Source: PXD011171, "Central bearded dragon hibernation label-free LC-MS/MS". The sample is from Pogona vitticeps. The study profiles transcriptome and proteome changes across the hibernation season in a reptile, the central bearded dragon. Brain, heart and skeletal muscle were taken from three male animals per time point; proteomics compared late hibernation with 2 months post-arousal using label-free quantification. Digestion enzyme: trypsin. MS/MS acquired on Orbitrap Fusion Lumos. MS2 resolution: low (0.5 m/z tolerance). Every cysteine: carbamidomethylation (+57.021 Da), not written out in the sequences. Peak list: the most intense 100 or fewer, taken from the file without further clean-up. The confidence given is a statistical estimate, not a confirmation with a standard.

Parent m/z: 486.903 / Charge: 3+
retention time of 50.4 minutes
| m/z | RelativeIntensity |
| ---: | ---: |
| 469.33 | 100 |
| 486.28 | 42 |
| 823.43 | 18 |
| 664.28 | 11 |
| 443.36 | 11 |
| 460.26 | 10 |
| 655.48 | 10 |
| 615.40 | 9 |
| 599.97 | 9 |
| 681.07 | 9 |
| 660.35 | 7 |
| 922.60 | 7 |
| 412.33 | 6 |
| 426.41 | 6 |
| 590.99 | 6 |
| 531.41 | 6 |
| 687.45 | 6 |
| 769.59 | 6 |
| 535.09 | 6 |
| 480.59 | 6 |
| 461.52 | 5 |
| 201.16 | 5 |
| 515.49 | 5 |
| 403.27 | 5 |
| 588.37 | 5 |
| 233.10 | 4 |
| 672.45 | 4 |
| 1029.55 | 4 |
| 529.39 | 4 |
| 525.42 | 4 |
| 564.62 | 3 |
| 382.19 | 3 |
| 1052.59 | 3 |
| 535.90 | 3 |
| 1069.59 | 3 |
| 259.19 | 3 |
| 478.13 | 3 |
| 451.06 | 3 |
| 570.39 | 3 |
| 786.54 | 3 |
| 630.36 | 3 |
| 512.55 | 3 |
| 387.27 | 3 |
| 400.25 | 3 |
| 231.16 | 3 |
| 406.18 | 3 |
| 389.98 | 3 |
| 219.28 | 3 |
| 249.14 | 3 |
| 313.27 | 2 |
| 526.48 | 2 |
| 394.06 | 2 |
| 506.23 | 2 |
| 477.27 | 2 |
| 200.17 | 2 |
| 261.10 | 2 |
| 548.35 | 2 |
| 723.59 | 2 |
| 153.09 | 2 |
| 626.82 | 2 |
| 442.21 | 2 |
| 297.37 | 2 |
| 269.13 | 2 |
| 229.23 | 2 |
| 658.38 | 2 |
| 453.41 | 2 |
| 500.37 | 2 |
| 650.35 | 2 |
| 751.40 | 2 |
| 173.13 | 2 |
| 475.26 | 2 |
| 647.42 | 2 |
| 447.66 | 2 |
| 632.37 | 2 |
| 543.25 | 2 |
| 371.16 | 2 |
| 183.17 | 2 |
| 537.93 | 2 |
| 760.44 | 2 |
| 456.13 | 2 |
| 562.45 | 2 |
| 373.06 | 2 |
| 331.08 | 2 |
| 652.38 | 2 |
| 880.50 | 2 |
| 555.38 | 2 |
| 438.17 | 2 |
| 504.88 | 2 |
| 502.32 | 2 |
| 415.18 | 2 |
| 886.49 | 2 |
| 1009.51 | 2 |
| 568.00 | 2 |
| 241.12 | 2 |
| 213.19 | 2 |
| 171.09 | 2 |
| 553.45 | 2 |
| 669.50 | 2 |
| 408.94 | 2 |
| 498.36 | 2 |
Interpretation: MEEFVYEKLDR (confidence 99%)
Molecular formula: C65H99N15O21S
Monoisotopic mass: 1457.6861 Da
Matched intensity: 19%
Cleavages seen: 8 of 10
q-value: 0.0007
Protein: Endophilin-B1 (SH3GLB1, A0ABM5G8M7)
Protein's organism: Pogona vitticeps
Measured neutral mass: 1457.687 Da
Residues the ladder does not order: L9-R11
Peak identities: [(823.43, "y(6)"), (664.28, "y(10)^2"), (443.36, "y(10)^3"), (655.48, "y(10)-18^2"), (599.97, "y(9)^2"), (660.35, "y(5)"), (922.60, "y(7)"), (531.41, "y(4)"), (403.27, "y(3)"), (233.10, "a(2)"), (1069.59, "y(8)"), (261.10, "b(2)")]